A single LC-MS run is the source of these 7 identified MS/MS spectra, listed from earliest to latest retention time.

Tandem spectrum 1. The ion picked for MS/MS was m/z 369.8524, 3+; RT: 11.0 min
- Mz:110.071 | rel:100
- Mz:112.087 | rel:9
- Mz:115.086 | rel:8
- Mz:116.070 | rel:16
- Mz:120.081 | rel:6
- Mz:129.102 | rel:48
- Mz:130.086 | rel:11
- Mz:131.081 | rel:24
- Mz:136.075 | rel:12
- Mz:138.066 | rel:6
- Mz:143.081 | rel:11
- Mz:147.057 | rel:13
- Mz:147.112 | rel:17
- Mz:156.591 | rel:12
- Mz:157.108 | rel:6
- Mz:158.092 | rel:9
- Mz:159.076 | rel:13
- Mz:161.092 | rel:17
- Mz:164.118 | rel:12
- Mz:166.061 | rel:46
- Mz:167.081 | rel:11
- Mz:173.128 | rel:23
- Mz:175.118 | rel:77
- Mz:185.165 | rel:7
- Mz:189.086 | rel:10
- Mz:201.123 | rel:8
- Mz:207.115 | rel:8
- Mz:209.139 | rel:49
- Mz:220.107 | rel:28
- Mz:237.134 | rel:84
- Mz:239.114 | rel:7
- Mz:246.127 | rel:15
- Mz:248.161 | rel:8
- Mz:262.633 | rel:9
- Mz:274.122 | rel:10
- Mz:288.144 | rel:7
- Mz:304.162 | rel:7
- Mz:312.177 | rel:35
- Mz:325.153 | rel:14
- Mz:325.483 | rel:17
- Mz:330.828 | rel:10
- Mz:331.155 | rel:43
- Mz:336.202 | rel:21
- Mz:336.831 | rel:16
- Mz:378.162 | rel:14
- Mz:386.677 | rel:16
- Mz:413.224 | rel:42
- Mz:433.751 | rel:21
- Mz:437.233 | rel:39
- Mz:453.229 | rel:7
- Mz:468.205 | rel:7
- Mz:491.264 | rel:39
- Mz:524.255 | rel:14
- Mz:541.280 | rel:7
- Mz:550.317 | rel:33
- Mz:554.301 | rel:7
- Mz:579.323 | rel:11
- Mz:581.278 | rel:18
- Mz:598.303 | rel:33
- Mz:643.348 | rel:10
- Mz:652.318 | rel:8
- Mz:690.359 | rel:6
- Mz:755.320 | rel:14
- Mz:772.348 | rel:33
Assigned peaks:
| m/z | ion |
|---|---|
| 175.118 | y1 +R |
| 312.177 | y2 +H |
| 156.591 | y2²⁺ |
| 413.224 | y3 +T |
| 207.115 | y3²⁺ |
| 541.280 | y4 +Q |
| 598.303 | y5 +G |
| 772.348 | y6 +C[+71.0371] |
| 386.677 | y6²⁺ |
| 336.831 | y8³⁺ +HV |
| 237.134 | b2 +VH |
| 336.202 | b3 +V |
| 157.108 | y1-H2O |
| 158.092 | y1-NH3 |
| 524.255 | y4-NH3 |
| 262.633 | y4-NH3²⁺ |
| 581.278 | y5-NH3 |
| 755.320 | y6-NH3 |
| 378.162 | y6-NH3²⁺ |
| 209.139 | a2 |
| 239.114 | internal TH |
| 246.127 | internal VC[+71.0371]-CO |
| 274.122 | internal VC[+71.0371] |
| 110.071 | H immonium |
| 112.087 | R-NH3 immonium |
Candidate sequences:
- VHVC[+71.0371]GQTHR (confidence 90%)
Source protein: Myoferlin (MYOF, Q9NZM1)
Position in protein: 222-230

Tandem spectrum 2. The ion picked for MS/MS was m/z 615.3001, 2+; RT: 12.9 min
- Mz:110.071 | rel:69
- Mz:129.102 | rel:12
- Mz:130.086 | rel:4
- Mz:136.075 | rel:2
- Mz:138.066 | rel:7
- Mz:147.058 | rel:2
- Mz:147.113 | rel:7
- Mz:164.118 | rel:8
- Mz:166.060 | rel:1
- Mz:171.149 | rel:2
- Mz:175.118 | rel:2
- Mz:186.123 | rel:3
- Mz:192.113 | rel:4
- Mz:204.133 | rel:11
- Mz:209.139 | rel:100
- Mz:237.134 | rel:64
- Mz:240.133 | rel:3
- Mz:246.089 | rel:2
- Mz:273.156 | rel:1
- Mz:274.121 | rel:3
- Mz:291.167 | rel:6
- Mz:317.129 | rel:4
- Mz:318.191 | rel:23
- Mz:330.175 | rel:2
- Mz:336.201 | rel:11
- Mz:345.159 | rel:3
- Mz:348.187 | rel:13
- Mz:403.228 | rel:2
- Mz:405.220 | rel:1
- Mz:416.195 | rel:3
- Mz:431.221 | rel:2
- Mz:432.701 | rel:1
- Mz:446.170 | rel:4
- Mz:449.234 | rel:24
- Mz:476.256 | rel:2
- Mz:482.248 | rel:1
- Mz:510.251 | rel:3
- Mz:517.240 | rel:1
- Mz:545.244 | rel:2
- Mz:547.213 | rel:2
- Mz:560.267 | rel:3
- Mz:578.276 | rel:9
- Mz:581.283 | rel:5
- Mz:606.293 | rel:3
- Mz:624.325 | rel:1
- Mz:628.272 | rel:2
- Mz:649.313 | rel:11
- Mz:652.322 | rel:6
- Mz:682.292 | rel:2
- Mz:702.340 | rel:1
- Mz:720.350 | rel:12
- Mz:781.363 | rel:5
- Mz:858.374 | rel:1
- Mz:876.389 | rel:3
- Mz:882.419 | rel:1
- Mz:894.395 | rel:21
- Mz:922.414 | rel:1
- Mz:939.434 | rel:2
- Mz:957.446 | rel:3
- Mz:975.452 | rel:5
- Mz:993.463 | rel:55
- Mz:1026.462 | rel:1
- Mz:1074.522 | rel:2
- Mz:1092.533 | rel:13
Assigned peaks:
| m/z | ion |
|---|---|
| 147.113 | y1 +K |
| 204.133 | y2 +G |
| 291.167 | y3 +S |
| 348.187 | y4 +G |
| 449.234 | y5 +T |
| 578.276 | y6 +E |
| 649.313 | y7 +A |
| 720.350 | y8 +A |
| 894.395 | y9 +C[+71.0371] |
| 993.463 | y10 +V |
| 1092.533 | y11 +V |
| 237.134 | b2 +HV |
| 336.201 | b3 +V |
| 510.251 | b4 +C[+71.0371] |
| 581.283 | b5 +A |
| 652.322 | b6 +A |
| 781.363 | b7 +E |
| 882.419 | b8 +T |
| 939.434 | b9 +G |
| 1026.462 | b10 +S |
| 129.102 | y1-H2O |
| 130.086 | y1-NH3 |
| 186.123 | y2-H2O |
| 273.156 | y3-H2O |
| 330.175 | y4-H2O |
| 431.221 | y5-H2O |
| 560.267 | y6-H2O |
| 702.340 | y8-H2O |
| 876.389 | y9-H2O |
| 975.452 | y10-H2O |
| 1074.522 | y11-H2O |
| 318.191 | b3-H2O |
| 432.701 | b8-H2O²⁺ |
| 209.139 | a2 |
| 624.325 | a6 |
| 606.293 | precursor-H2O²⁺ |
| 246.089 | internal C[+71.0371]A |
| 274.121 | internal VC[+71.0371] |
| 317.129 | internal C[+71.0371]AA |
| 345.159 | internal VC[+71.0371]A |
| 416.195 | internal VC[+71.0371]AA |
| 446.170 | internal C[+71.0371]AAE |
| 110.071 | H immonium |
Candidate sequences:
- HVVC[+71.0371]AAETGSGK (confidence 90%)
Source protein: Probable ATP-dependent RNA helicase DDX28 (DDX28, Q9NUL7)
Position in protein: 167-178

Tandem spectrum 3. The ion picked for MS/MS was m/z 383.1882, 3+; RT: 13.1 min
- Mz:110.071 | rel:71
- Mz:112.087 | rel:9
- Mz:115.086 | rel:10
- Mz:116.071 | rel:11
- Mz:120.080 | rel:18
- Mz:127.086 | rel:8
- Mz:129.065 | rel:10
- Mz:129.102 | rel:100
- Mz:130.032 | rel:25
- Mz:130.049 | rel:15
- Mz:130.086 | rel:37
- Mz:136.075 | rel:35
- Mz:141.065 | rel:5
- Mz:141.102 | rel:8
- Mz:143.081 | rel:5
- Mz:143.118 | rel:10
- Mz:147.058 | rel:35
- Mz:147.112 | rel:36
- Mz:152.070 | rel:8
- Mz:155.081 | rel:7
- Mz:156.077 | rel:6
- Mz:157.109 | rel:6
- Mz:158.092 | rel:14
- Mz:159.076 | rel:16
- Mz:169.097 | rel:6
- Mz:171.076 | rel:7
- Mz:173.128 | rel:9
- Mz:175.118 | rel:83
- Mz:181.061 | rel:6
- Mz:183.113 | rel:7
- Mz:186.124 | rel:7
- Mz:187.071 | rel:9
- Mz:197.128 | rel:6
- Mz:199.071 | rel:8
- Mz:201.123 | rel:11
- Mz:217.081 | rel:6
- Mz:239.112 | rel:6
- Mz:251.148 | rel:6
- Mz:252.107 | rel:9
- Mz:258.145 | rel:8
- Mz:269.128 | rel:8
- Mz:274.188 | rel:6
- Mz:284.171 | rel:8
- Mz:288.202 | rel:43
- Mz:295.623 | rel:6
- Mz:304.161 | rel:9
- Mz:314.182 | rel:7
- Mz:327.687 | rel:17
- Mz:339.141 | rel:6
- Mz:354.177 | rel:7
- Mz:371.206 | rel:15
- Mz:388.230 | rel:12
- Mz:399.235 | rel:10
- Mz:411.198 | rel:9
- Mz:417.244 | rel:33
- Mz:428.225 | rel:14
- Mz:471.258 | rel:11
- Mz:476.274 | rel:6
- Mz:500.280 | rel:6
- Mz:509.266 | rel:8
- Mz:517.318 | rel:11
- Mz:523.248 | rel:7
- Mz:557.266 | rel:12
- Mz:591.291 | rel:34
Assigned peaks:
| m/z | ion |
|---|---|
| 175.118 | y1 +R |
| 288.202 | y2 +I |
| 417.244 | y3 +E |
| 591.291 | y4 +C[+71.0371] |
| 186.124 | b2 +KG |
| 314.182 | b3 +Q |
| 371.206 | b4 +G |
| 428.225 | b5 +G |
| 557.266 | b6 +E |
| 157.109 | y1-H2O |
| 158.092 | y1-NH3 |
| 399.235 | y3-H2O |
| 169.097 | b2-NH3 |
| 354.177 | b4-NH3 |
| 411.198 | b5-NH3 |
| 112.087 | R-NH3 immonium |
Candidate sequences:
- KGQGGEC[+71.0371]EIR (confidence 90%)
Source protein: Kinesin-like protein KIFC1 (KIFC1, Q9BW19)
Position in protein: 479-488

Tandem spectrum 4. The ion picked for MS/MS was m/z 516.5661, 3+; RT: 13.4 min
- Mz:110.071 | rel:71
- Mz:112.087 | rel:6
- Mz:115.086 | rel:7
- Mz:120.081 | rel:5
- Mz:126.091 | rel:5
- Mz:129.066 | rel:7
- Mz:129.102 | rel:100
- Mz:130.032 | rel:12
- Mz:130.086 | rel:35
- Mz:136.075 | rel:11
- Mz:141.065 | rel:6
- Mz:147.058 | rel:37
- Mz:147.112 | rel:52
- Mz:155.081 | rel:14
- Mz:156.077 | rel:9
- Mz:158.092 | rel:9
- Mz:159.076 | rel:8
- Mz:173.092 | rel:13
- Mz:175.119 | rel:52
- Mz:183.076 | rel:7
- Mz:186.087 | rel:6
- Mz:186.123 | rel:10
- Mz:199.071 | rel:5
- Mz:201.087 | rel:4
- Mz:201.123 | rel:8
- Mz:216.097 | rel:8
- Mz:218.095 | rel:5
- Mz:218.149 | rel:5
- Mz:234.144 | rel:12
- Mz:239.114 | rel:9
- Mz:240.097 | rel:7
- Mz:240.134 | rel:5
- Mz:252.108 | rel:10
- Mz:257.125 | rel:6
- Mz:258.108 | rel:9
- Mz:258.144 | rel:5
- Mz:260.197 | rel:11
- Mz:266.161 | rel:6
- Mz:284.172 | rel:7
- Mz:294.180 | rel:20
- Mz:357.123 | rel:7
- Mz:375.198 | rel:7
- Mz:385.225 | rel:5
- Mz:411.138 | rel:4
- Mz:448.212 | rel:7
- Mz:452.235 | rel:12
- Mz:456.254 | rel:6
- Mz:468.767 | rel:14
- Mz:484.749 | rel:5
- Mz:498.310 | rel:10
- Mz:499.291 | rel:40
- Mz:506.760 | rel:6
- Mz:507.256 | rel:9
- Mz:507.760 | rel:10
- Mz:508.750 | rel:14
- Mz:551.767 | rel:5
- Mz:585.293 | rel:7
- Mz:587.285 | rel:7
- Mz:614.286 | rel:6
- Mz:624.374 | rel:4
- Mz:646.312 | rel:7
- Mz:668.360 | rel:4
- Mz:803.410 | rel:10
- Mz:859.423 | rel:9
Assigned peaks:
| m/z | ion |
|---|---|
| 147.112 | y1 +K |
| 294.180 | y2 +F |
| 551.767 | y9²⁺ |
| 587.285 | y10²⁺ +A |
| 201.087 | b2 +EA |
| 129.102 | y1-H2O |
| 130.086 | y1-NH3 |
| 183.076 | b2-H2O |
| 357.123 | b3-H2O |
| 173.092 | a2 |
| 110.071 | H immonium |
| 120.081 | F immonium |
Candidate sequences:
- EAC[+71.0371]ANENAHKDFK (confidence 90%)
Source protein: RNA-binding protein FXR1 (FXR1, P51114)
Position in protein: 139-151

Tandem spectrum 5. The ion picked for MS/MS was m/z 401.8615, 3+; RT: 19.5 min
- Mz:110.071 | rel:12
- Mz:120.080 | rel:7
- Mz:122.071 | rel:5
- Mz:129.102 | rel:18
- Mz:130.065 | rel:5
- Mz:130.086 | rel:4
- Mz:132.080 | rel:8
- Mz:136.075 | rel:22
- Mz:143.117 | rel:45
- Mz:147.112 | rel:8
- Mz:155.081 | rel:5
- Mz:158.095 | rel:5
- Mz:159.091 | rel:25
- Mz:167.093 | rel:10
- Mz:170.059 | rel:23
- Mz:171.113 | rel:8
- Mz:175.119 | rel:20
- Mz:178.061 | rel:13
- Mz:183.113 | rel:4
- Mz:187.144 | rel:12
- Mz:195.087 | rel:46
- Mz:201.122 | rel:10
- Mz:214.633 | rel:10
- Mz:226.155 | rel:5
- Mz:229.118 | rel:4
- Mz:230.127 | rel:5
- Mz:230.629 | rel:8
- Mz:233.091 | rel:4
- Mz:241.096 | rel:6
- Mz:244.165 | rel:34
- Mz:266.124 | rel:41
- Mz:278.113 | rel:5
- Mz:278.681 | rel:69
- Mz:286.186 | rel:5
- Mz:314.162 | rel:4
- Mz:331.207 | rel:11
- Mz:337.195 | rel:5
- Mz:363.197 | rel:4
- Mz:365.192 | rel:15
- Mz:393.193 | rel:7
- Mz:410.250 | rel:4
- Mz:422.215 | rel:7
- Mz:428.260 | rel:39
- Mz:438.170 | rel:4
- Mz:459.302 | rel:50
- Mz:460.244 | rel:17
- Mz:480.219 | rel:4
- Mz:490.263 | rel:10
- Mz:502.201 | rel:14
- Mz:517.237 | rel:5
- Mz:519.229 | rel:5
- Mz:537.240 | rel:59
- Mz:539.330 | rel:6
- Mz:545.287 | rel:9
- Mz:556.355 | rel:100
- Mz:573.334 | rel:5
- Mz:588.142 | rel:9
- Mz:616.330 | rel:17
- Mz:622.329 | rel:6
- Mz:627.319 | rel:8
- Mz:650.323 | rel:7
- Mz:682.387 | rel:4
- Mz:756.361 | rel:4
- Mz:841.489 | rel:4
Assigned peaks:
| m/z | ion |
|---|---|
| 175.119 | y1 +R |
| 490.263 | y4 +TVD |
| 627.319 | y5 +H |
| 314.162 | y5²⁺ |
| 756.361 | y6 +E |
| 517.237 | y8²⁺ +YN |
| 171.113 | b2 +GL |
| 143.117 | a2 |
| 110.071 | H immonium |
| 136.075 | Y immonium |
Candidate sequences:
- GLYNEHTVDR (confidence 90%)
Source protein: RNA demethylase ALKBH5 (ALKBH5, Q6P6C2)
Position in protein: 117-126

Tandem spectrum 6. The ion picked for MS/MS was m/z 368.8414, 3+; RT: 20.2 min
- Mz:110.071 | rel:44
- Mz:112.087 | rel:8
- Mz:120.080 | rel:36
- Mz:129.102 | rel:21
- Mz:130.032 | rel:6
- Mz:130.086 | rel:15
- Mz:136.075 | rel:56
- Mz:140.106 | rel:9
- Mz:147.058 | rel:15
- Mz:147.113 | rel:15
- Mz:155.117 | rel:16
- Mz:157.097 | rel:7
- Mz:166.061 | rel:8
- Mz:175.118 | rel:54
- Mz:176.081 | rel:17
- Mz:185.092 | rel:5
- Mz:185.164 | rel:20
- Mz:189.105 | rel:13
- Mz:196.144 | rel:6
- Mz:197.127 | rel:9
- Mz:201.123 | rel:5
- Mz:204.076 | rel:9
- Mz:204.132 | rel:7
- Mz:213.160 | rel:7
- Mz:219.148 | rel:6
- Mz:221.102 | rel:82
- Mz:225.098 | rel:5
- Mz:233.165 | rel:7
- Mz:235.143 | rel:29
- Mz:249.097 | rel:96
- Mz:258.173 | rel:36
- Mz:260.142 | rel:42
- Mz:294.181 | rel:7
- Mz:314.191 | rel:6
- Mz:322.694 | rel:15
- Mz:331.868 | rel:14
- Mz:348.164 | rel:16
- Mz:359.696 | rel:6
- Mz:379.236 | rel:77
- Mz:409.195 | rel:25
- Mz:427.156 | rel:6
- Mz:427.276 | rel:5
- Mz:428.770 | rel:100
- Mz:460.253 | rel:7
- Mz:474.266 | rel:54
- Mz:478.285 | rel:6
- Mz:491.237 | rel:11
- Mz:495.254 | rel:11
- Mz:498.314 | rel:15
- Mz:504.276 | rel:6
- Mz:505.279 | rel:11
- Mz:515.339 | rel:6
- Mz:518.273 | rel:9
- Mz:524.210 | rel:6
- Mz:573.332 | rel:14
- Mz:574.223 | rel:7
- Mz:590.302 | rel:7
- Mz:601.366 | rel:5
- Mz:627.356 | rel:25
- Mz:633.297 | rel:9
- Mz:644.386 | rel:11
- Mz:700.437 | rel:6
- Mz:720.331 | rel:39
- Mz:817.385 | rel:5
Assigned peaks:
| m/z | ion |
|---|---|
| 147.113 | y1 +K |
| 294.181 | y2 +F |
| 518.273 | y4 +SH |
| 633.297 | y5 +D |
| 720.331 | y6 +S |
| 817.385 | y7 +P |
| 409.195 | y7²⁺ |
| 129.102 | y1-H2O |
| 130.086 | y1-NH3 |
| 147.058 | a1 |
| 260.142 | a2 |
| 427.156 | internal SDSH |
| 524.210 | internal PSDSH |
| 110.071 | H immonium |
| 120.080 | F immonium |
Candidate sequences:
- C[+71.0371]LPSDSHFK (confidence 90%)
Source protein: Serine protease FAM111B (FAM111B, Q6SJ93)
Position in protein: 149-157

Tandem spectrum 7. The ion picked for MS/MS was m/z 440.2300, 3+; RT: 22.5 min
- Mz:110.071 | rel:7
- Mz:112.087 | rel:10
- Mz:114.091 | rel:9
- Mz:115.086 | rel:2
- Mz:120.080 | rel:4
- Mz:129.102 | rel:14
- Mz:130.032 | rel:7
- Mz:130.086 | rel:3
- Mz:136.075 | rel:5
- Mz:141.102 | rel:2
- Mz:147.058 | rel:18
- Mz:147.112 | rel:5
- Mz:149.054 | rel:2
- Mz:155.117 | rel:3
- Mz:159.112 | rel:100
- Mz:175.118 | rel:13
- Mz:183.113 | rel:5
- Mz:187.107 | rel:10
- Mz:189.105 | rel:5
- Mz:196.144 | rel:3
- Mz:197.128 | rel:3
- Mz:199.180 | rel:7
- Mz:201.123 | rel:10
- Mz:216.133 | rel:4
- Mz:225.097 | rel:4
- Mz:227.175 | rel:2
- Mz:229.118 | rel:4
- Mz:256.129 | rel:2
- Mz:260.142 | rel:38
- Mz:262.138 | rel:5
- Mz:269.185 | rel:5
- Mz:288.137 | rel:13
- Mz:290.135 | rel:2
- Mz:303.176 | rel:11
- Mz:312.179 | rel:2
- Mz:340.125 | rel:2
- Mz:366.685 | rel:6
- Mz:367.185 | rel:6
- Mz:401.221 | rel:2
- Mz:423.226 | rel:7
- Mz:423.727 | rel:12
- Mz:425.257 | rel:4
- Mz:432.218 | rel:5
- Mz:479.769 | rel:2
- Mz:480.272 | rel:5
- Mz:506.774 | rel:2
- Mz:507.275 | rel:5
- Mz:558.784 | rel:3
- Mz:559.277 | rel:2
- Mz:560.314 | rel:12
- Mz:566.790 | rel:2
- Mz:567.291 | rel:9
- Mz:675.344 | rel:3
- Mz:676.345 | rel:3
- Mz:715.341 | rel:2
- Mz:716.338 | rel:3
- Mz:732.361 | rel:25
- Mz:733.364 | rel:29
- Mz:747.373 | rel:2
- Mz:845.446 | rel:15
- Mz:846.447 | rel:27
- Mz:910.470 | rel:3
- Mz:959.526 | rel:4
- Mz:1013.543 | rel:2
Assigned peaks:
| m/z | ion |
|---|---|
| 175.118 | y1 +R |
| 303.176 | y2 +Q |
| 432.218 | y3 +E |
| 560.314 | y4 +K |
| 675.344 | y5 +D |
| 732.361 | y6 +G |
| 366.685 | y6²⁺ |
| 845.446 | y7 +I |
| 423.226 | y7²⁺ |
| 479.769 | y8²⁺ +L |
| 566.790 | y9²⁺ +C[+71.0371] |
| 187.107 | b2 +SV |
| 715.341 | y6-NH3 |
| 159.112 | a2 |
| 401.221 | internal C[+71.0371]LI |
| 112.087 | R-NH3 immonium |
Candidate sequences:
- SVC[+71.0371]LIGDKEQR (confidence 90%)
Source protein: SWI/SNF-related matrix-associated actin-dependent regulator of chromatin subfamily A member 5 (SMARCA5, O60264)
Position in protein: 257-267

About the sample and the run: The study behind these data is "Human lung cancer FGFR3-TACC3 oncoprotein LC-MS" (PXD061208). This one is from Homo sapiens. The study looks for interaction partners that may mediate oncogenesis driven by the FGFR3-TACC3 fusion in lung cancer. FLAG immunoprecipitates from A549 cells expressing FGFR3 or one of two FGFR3-TACC3 fusion variants (FTS, FTL) were analysed by label-free quantitative proteomics. RIPA lysis, anti-FLAG M2 bead immunoprecipitation, FASP trypsin digestion; nanoLC (C18, 60 min gradient) on Orbitrap Exploris 480 with FAIMS (-40/-60 V), DDA HCD, label-free. Conditions of this sample: strain: A549; material: cell lysate immunoprecipitate; genotype: FGFR3 overexpression; extract: anti-FLAG immunoprecipitation. The proteins underwent trypsin digestion. Spectra from Orbitrap Exploris 480, fragmentation method HCD.